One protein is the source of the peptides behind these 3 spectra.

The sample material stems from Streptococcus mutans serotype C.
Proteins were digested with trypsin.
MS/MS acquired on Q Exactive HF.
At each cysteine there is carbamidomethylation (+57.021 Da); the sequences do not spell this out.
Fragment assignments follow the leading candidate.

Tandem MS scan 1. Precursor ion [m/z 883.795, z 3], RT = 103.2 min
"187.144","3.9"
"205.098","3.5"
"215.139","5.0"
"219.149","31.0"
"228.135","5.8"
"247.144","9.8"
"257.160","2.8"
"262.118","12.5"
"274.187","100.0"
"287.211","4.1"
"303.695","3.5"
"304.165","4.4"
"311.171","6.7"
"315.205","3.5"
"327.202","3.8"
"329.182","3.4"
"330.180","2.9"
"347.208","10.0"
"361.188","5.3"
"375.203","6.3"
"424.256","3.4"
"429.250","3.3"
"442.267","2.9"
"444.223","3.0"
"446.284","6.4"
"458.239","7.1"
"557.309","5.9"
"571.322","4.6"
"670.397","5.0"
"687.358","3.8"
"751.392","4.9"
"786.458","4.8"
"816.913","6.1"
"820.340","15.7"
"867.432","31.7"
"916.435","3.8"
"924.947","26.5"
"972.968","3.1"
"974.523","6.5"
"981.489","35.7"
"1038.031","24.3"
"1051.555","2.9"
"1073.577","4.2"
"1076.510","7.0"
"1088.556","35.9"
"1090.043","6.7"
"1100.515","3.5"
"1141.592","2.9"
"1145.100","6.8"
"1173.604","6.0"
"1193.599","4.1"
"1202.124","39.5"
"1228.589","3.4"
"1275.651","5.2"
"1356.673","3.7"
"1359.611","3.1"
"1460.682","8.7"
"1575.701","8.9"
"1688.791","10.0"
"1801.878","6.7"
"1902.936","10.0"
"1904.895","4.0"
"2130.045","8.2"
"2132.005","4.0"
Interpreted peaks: 274.187 (y2) | 786.458 (y7) | 687.358 (y13(2+)) | 751.392 (y14(2+)) | 816.913 (y15(2+)) | 867.432 (y16(2+)) | 924.947 (y17(2+)) | 981.489 (y18(2+)) | 1038.031 (y19(2+)) | 1088.556 (y20(2+)) | 1145.100 (y21(2+)) | 1173.604 (y22(2+)) | 1202.124 (y23(2+)) | 1275.651 (y24(2+)) | 247.144 (b2) | 304.165 (b3) | 361.188 (b4) | 257.160 (y2-NH3) | 1141.592 (y11-NH3) | 1356.673 (y13-NH3) | 916.435 (y17-NH3(2+)) | 972.968 (y18-NH3(2+)) | 1193.599 (y23-NH3(2+)) | 557.309 (b6-H2O) | 670.397 (b7-H2O) | 219.149 (a2) | 187.144 (int(LT-CO)) | 205.098 (int(FG)) | 215.139 (int(LT)) | 228.135 (int(GGL)) | 262.118 (int(FGG)) | 329.182 (int(GGLT)) | 375.203 (int(FGGL))
Interpretation: VFGGLTLLDTMQSQSGVEAIRGDVR (very strong)

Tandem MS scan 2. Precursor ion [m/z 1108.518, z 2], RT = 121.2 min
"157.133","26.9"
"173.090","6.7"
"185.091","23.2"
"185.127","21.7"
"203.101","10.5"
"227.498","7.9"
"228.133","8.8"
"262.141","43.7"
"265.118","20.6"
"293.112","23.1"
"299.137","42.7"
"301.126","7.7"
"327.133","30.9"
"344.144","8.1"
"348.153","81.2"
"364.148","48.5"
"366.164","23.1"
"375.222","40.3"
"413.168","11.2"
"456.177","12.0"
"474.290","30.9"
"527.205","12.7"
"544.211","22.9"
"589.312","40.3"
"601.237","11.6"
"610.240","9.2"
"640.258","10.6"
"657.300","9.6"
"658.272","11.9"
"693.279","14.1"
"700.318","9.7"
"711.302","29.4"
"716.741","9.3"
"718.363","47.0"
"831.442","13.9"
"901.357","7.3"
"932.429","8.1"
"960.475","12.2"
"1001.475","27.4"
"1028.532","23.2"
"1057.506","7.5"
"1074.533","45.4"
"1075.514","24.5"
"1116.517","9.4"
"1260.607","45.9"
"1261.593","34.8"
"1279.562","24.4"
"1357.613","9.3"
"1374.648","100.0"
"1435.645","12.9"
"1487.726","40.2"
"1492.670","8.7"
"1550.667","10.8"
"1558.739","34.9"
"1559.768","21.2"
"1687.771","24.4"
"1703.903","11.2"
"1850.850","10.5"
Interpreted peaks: 262.141 (y2) | 375.222 (y3) | 474.290 (y4) | 589.312 (y5) | 718.363 (y6) | 831.442 (y7) | 960.475 (y8) | 1074.533 (y9) | 1260.607 (y10) | 1374.648 (y11) | 1487.726 (y12) | 1850.850 (y15) | 203.101 (b2) | 366.164 (b3) | 658.272 (b5) | 1057.506 (y9-NH3) | 1357.613 (y11-NH3) | 185.091 (b2-H2O) | 348.153 (b3-H2O) | 640.258 (b5-H2O) | 711.302 (b6-H2O) | 157.133 (int(AI-CO)) | 185.127 (int(AI)) | 228.133 (int(IN)) | 265.118 (int(TY)) | 293.112 (int(YE)) | 299.137 (int(YY-CO)) | 301.126 (int(NW)) | 327.133 (int(YY)) | 344.144 (int(EDV)) | 364.148 (int(YEA)) | 456.177 (int(YYE)) | 544.211 (int(NWNE))
Interpretation: TTYYEAINWNEIEDVIDK (strong)

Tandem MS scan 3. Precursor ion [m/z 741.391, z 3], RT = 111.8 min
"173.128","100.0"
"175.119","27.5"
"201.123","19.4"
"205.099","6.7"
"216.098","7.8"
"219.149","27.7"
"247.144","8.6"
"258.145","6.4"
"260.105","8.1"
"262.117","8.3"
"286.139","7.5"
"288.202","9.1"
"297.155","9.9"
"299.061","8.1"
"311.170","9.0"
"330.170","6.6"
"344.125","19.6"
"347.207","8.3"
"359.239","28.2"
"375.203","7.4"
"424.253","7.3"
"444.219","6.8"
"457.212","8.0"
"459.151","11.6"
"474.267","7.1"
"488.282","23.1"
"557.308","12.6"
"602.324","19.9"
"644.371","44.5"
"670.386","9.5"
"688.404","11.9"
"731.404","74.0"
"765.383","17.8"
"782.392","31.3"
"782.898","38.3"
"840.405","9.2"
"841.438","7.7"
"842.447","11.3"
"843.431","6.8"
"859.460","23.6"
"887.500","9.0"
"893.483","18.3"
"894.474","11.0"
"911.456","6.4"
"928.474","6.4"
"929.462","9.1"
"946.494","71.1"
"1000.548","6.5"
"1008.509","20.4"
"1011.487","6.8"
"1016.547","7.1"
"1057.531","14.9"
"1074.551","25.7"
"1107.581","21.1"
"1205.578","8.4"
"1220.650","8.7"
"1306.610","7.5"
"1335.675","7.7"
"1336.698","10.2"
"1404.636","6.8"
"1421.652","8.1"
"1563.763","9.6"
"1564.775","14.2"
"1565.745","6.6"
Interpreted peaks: 175.119 (y1) | 288.202 (y2) | 359.239 (y3) | 488.282 (y4) | 644.371 (y6) | 731.404 (y7) | 859.460 (y8) | 946.494 (y9) | 1074.551 (y10) | 247.144 (b2) | 474.267 (b5) | 688.404 (b7) | 928.474 (y9-H2O) | 929.462 (y9-NH3) | 1057.531 (y10-NH3) | 1404.636 (y13-NH3) | 557.308 (b6-H2O) | 670.386 (b7-H2O) | 219.149 (a2) | 216.098 (int(QS)) | 260.105 (int(MQ)) | 262.117 (int(FGG)) | 286.139 (int(GVE)) | 375.203 (int(FGGL))
Interpretation: VFGGLTLLDTMQSQSGVEAIR (very strong)

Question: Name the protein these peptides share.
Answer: Ribonucleoside-diphosphate reductase subunit beta (nrdF, A0AAX1K4Q9).

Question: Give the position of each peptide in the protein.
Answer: TTYYEAINWNEIEDVIDK (2-19), VFGGLTLLDTMQSQSGVEAIR (58-78), VFGGLTLLDTMQSQSGVEAIRGDVR (58-82).

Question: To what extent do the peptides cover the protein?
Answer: Of 319 residues, they cover 43 (13%).